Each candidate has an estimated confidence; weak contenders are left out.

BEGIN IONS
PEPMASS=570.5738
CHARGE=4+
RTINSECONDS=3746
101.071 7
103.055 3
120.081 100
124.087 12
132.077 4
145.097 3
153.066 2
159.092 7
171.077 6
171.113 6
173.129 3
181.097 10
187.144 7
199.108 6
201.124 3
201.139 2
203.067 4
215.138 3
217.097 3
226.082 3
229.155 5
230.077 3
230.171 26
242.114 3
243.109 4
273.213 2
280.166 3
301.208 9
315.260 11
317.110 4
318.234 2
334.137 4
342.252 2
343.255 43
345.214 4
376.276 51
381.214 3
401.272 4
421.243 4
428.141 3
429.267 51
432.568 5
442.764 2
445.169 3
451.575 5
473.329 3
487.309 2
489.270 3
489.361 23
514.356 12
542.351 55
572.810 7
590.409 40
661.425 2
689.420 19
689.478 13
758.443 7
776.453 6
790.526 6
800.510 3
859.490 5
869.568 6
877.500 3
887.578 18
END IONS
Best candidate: (+229.16)-AQIFSTASDNQPTVTIK(+229.16)
Certainty: very high, 99%
Calculated mass: 2278.2575 Da; Cleavages seen: 12 of 16; Order taken from the database: A7-Q11
Matched peaks: 101.071 is Q immonium, 120.081 is F immonium, 171.113 is int(PT-CO), 173.129 is int(TV-CO), 181.097 is int(PT-H2O), 187.144 is int(TI-CO), 199.108 is int(PT), 201.124 is int(TV), 203.067 is int(SD), 215.138 is int(TI), 230.077 is int(DN), 230.171 is tag ion, 243.109 is int(NQ), 273.213 is a1, 301.208 is b1, 317.110 is int(SDN), 376.276 is y1, 401.272 is a2, 429.267 is b2, 445.169 is int(SDNQ), 489.361 is y2, 514.356 is a3, 542.351 is b3, 590.409 is y3, 661.425 is a4, 689.420 is b4, 689.478 is y4, 758.443 is b5-H2O, 776.453 is b5, 790.526 is y5, 859.490 is b6-H2O, 869.568 is y6-H2O, 877.500 is b6, 887.578 is y6

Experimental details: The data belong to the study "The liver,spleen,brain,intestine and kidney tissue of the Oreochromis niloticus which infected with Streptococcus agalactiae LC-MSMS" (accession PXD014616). Sampled organism(s): Oreochromis niloticus niloticus. Recorded for this sample: fraction: 5. Digestion: trypsin. Mass spectrometer: Q Exactive. Fragmentation method: HCD.